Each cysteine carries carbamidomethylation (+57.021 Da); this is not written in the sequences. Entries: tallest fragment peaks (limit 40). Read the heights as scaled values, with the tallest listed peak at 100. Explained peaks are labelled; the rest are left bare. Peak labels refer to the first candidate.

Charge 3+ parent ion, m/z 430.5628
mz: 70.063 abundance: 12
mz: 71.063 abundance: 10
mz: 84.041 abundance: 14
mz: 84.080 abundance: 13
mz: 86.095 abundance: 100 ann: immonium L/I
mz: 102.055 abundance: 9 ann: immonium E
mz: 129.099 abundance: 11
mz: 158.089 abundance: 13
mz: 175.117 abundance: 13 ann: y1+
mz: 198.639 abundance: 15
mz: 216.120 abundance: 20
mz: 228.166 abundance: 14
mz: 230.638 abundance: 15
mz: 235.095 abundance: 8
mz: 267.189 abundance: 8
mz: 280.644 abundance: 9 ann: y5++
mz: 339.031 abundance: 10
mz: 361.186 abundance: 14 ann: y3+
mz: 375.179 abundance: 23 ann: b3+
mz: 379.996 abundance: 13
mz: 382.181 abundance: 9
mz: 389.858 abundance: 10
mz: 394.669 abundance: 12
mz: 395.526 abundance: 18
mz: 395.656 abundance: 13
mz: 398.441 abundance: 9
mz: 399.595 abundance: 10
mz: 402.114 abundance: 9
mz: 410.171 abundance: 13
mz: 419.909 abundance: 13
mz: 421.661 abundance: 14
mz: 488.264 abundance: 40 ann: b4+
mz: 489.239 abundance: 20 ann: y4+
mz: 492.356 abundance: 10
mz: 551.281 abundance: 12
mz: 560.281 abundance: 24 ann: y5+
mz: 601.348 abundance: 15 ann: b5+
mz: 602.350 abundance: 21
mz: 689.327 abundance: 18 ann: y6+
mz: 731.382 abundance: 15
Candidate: RAM[Oxidation]ILEAQGER (firm)
Mods: oxidation on M3 | Calculated mass: 1288.6558 Da | Precursor error: +8.4 ppm | Species: Haloferax mediterranei | Stretches of unproven order: R1-M3, G9-E10

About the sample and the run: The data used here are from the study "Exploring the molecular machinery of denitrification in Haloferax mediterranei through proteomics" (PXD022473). Material from Haloferax mediterranei ATCC 33500 was analysed. Conditions of this sample: strain: R-4 (ATCC 33500); material: membrane fraction (detergent micelles); genotype: wild type; treatment: anaerobic with 50 mM nitrate (denitrifying); time: 6 days anaerobic incubation; medium: 20% salt water with 0.5% yeast extract; extract: Triton X-100 solubilised membrane proteins; method: reversed-phase peptide LC, positive ESI QTOF, Auto MS/MS. The peptides result from digestion with trypsin. Spectra were acquired by CID fragmentation.